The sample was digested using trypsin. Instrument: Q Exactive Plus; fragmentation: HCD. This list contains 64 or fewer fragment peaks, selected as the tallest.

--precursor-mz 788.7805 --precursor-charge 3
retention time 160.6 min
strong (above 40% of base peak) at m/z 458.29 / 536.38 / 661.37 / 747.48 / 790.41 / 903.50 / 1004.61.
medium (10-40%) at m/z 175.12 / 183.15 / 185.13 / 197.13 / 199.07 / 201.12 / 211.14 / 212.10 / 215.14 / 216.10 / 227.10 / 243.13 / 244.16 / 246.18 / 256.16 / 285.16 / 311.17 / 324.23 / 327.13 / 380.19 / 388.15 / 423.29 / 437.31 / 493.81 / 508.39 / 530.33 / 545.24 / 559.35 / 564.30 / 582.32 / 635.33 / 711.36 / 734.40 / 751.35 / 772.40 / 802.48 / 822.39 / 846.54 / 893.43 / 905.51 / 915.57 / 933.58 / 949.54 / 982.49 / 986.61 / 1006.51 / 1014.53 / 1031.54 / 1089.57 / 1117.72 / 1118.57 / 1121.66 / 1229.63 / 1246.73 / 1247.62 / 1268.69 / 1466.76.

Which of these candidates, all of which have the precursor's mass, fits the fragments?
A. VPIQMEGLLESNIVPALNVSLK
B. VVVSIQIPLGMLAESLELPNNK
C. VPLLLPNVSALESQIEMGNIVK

The answer is C. Totals of matched b and y ions: 1 for A, 0 for B and 14 for C.

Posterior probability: 99%
Interpreted peaks: {"y2+": 246.18, "y5+": 530.33, "y6+": 661.37, "y7+": 790.41, "y8+": 903.50, "y11+": 1247.62, "b2+": 197.13, "b4+": 423.29, "b5+": 536.38, "b7+": 747.48, "b8+": 846.54, "b9+": 933.58, "b10+": 1004.61, "b12+": 1246.73, "y7-H2O+": 772.40, "y9-NH3+": 1014.53, "y11-H2O+": 1229.63, "b9-H2O+": 915.57, "b10-H2O+": 986.61, "a5+": 508.39, "internal PL-CO": 183.15, "internal AL": 185.13, "internal PL": 211.14, "internal PN": 212.10, "internal LE-CO": 215.14, "internal SQ": 216.10, "internal LE": 243.13, "internal GNI": 285.16, "internal PNV": 311.17, "internal PLL": 324.23, "internal PLLL": 437.31, "internal PNVSAL": 582.32}